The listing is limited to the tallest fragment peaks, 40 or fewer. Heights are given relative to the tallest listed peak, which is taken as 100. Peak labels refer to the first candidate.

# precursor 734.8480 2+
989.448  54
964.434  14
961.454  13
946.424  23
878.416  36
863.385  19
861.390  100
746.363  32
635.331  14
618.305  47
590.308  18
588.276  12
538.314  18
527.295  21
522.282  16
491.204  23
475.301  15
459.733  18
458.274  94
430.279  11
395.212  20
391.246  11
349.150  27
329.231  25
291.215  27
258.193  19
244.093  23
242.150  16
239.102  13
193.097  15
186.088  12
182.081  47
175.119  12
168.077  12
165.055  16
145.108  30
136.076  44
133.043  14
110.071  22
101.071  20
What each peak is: y1 at 182.081, y2 at 239.102, b1 at 258.193, b2 at 329.231, b3 at 458.274, b4 at 618.305, b5 at 746.363, b6 at 861.390, b7 at 989.448, y3-H2O at 349.150, a3 at 430.279, a4 at 590.308, a7 at 961.454, int QG at 186.088, int QL at 242.150, int QD at 244.093, imm. Q at 101.071, imm. C(cam) at 133.043, imm. Y at 136.076, whole tag at 145.108
Suggested sequence: [+144.1021]-LAEC[+57.0215]QDQLQGY, probability 0.99
Molecular formula: C59[13C]3H97N16[15N]O22S
Theoretical neutral mass: 1467.6786 Da
Share of listed intensity explained: 64%
Protein match: Outer dense fiber protein 2 (Odf2, A3KGV1)
Location: 610-620
Peptide ends: one end was not made by the enzyme

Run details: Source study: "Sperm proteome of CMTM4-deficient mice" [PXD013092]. The sample derives from Mus musculus. Recorded for this sample: material: sperm; itraq mix: Cmtm4 knockout and wild type. The digest was prepared with trypsin. The measurements were made on Q Exactive.